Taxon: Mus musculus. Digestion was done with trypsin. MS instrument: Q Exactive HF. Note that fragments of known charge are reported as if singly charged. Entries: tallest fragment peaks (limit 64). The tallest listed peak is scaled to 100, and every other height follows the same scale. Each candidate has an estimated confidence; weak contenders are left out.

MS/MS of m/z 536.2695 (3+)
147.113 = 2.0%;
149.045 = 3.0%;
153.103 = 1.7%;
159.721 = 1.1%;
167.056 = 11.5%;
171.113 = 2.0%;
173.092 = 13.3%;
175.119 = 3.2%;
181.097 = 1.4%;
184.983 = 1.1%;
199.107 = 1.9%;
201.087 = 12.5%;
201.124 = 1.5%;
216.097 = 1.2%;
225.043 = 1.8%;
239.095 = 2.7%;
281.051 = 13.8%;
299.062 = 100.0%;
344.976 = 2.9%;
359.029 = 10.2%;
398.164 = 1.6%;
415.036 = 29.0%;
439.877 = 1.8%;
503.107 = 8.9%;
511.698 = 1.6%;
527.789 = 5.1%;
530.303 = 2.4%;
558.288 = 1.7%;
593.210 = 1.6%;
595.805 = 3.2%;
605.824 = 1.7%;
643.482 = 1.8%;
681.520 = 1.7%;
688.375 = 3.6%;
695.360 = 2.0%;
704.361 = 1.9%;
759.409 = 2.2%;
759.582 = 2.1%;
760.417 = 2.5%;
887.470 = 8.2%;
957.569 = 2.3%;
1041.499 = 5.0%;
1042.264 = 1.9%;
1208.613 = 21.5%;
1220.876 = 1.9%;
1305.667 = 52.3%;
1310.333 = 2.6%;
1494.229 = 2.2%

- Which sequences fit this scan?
  AETPPSHQAGTQLNR, 0.99

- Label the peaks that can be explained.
  y1+ +R at 175.119, y4+ +QLN at 530.303, y6+ +GT at 688.375, y7+ +A at 759.409, y8+ +Q at 887.470, y11+ +PSH at 1208.613, y12+ +P at 1305.667, b2+ +AE at 201.087, y11-H2O++ at 595.805, a2+ at 173.092

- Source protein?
  Trinucleotide repeat-containing gene 6C protein (Tnrc6c, Q3UHC0), residues 774 to 788.

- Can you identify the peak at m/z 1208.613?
  That's y11+ at m/z 1208.613, in other words the last 11 residues (PSHQAGTQLNR), charge 1+.

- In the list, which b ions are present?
  b2.

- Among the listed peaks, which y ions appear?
  y1, y4, y6, y7, y8, y11 and y12.